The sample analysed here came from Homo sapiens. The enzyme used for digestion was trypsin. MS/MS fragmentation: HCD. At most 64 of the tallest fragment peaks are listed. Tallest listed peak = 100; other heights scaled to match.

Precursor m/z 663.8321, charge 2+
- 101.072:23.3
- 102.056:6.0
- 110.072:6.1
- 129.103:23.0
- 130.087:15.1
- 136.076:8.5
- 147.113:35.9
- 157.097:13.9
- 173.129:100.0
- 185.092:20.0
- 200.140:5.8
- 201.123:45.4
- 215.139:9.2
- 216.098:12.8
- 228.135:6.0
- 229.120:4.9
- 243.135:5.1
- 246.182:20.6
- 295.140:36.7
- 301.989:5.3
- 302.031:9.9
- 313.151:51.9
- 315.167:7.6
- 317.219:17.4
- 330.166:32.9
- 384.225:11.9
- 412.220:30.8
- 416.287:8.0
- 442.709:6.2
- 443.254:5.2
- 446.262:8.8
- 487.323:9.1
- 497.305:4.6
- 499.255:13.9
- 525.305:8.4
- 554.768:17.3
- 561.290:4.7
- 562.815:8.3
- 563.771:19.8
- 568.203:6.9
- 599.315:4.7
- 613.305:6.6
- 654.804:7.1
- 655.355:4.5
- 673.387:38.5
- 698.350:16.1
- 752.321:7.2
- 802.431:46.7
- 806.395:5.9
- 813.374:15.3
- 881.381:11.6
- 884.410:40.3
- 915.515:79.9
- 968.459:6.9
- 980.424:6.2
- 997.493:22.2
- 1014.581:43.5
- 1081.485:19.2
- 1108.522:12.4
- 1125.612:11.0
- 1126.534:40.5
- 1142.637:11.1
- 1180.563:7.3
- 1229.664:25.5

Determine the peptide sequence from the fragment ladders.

The 2+ precursor ion, m/z 663.8321, has neutral mass 1325.650 Da.

y series from the C-terminal end, starting value H2O + H+ (19.018):
y1 147.113: +128.095 = K
y2 246.182: +99.069 = V
y4 446.262: +200.080 = a gap that fits A + E (order open)
y5 561.290: +115.028 = D
y6 698.350: +137.060 = H
y7 813.374: +115.024 = D
y8 884.410: +71.036 = A
y9 997.493: +113.083 = L/I
y10 1126.534: +129.041 = E
Spacing between the final y ion and MH+: 200.12 = a gap that fits L/I + S, or T + V (order open)

The b ladder begins at 1.007 (a proton) and is read from the N-terminus:
b2 201.123: +200.116 = a gap that fits L/I + S, or T + V (order open)
b3 330.166: +129.043 = E
b4 443.254: +113.088 = L/I
b ion 1081.485: +638.231 = a gap (residues unknown)
b ion 1180.563: +99.078 = V
Spacing between the final b ion and MH+ minus water: 128.08 = K

Combined: [200.116 Da]ELADHD[200.080 Da]VK. These steps give only the mass of each gap. I and L are not distinguished.

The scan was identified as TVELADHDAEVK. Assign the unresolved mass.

200.116 = TV (calculated 200.116)
200.080 = AE (calculated 200.080)
Whole peptide: calculated 1325.646 Da, measured 1325.650.

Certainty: 99%
Assigned peaks: y1 +K at 147.113 | y2 +V at 246.182 | y4 +AE at 446.262 | y5 +D at 561.290 | y6 +H at 698.350 | y7 +D at 813.374 | y8 +A at 884.410 | y8^2 at 442.709 | y9 +L at 997.493 | y9^2 at 499.255 | y10 +E at 1126.534 | y10^2 at 563.771 | y11^2 +V at 613.305 | b2 +TV at 201.123 | b3 +E at 330.166 | b4 +L at 443.254 | b10 at 1081.485 | b11 +V at 1180.563 | y1-H2O at 129.103 | y1-NH3 at 130.087 | y10-H2O at 1108.522 | y10-H2O^2 at 554.768 | a2 at 173.129 | EL-CO internal at 215.139 | VE internal at 229.120 | EL internal at 243.135 | imm(E) at 102.056 | imm(H) at 110.072